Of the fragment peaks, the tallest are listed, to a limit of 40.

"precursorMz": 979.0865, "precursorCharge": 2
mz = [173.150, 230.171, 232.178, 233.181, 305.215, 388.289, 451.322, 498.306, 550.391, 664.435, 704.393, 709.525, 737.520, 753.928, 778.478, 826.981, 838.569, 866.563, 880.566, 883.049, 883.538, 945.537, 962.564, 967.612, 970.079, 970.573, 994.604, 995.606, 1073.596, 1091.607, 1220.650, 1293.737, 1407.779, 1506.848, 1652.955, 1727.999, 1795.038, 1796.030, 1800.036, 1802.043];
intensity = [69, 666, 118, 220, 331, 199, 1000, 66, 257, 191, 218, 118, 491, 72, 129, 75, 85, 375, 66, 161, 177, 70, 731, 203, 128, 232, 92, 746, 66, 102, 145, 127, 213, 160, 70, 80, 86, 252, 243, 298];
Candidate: [TMTpro]-K[TMTpro]EEPSNNVK[TMTpro] (secure)
Formula: C67[13C]21H148N16[15N]6O26
Calculated monoisotopic mass: 1956.1462 Da
Precursor error: +6.3 ppm
Explained intensity: 68%
Protein's organism: Mus musculus
Measured neutral mass: 1956.158 Da
Order not shown by the fragments: P4-S5
Fragment assignments:
305.215	whole tag
451.322	y1+
550.391	y2+
664.435	y3+
704.393	b7++
709.525	a1+
737.520	b1+
753.928	b8++
778.478	y4+
838.569	a2+
866.563	b2+
945.537	y6-NH3+
962.564	y6+
967.612	a3+
970.079	p-H2O++
970.573	p-NH3++
995.606	b3+
1073.596	y7-H2O+
1091.607	y7+
1220.650	y8+
1293.737	b6+
1407.779	b7+
1506.848	b8+

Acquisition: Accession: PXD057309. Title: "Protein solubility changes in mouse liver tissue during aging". The sample analysed here came from Mus musculus. Sample conditions: run type: fraction series; material: liver; fraction: 40. Digested with trypsin. The mass spectrometer used was Orbitrap Exploris 480, with HCD as the fragmentation method.